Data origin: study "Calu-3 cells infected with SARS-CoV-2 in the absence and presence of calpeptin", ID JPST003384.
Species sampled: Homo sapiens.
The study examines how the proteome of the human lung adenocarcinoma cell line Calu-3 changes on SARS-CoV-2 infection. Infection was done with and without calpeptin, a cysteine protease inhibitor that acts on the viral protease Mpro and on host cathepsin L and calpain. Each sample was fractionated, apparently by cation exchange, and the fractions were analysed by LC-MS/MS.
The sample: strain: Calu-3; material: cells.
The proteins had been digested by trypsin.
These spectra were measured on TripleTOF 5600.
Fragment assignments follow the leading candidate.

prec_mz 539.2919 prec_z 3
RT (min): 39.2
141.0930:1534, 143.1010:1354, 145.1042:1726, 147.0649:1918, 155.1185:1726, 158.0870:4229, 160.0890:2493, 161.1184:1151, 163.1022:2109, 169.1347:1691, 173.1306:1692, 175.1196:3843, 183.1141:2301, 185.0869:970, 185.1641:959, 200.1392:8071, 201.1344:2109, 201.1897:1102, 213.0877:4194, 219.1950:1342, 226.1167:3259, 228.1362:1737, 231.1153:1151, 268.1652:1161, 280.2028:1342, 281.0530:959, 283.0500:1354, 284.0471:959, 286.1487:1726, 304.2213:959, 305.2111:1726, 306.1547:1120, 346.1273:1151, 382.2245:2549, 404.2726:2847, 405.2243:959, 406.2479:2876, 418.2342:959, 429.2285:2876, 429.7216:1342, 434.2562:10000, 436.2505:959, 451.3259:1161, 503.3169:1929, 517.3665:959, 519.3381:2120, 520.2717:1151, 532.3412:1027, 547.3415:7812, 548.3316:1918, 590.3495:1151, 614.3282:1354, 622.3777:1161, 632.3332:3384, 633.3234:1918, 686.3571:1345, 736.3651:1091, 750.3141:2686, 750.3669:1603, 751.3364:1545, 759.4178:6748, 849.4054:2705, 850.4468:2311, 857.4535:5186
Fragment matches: y1 +R 175.1196, y5 632.3332, y7 +PQ 857.4535, y7(2+) 429.2285, b1 +[iTRAQ8plex]-E 434.2562, b2 +L 547.3415, b4 +PD 759.4178, y2-NH3 286.1487, y5-H2O 614.3282, intact tag 305.2111
Top candidate: [iTRAQ8plex]-ELPDPQESIQR, near certain, 99%
Modified residues: an iTRAQ 8-plex tag on the N-terminus
Chemical formula: C62[13C]7H114N19[15N]O24
Monoisotopic mass: 1614.8520 Da
Share of listed intensity explained: 31%
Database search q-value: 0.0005
Protein match: Serotransferrin (TF, Q29443)
Observed mass: 1614.854 Da
Residues the ladder does not order: P3-D4, P5-Q6, E7-Q10